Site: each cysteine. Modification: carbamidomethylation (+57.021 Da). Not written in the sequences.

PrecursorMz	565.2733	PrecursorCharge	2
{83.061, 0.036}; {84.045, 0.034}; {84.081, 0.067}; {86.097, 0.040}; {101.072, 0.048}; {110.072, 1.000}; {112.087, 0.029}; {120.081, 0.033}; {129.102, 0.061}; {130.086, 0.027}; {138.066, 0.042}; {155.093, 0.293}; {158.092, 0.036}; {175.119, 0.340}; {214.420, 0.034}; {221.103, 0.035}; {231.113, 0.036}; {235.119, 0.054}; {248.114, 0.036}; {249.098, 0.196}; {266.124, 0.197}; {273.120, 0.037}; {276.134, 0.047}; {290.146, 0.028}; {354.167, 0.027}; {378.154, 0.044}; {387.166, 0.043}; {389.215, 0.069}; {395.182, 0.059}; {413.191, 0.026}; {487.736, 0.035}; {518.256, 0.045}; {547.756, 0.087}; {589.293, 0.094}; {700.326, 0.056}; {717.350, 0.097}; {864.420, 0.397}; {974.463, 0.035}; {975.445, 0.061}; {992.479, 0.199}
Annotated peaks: y1 = 175.119 | y2 = 290.146 | y3 = 389.215 | y4 = 518.256 | y5 = 589.293 | y6 = 717.350 | y7 = 864.420 | y8 = 992.479 | b2 = 266.124 | b3 = 413.191 | y1-NH3 = 158.092 | y2-NH3 = 273.120 | y6-NH3 = 700.326 | y8-H2O = 974.463 | y8-NH3 = 975.445 | y8-H2O^2+ = 487.736 | b2-H2O = 248.114 | b2-NH3 = 249.098 | b3-H2O = 395.182 | internal QF = 276.134 | Imm-E-H2O = 84.045 | Imm-Q = 101.072 | Imm-H = 110.072 | Imm-R-NH3 = 112.087 | Imm-F = 120.081
Sequence: HQFQAEVDR - 99%
Theoretical neutral mass: 1128.5312 Da
Explained intensity: 78%
Bond coverage: 8 of 8
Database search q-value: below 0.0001
Source protein: Histidine kinase/HSP90-like ATPase domain-containing protein (DPMN_005153, A0A9D4MS56)
Residues: 76-84
Measured neutral mass: 1128.532 Da
Residues the ladder does not order: none

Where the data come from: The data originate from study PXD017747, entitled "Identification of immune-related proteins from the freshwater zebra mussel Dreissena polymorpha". The sample derives from Dreissena polymorpha. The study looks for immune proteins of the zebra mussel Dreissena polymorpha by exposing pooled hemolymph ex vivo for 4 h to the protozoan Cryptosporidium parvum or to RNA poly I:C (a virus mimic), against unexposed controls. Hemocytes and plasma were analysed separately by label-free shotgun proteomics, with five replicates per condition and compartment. Protein cleavage by trypsin. Acquisition was done on Q Exactive HF.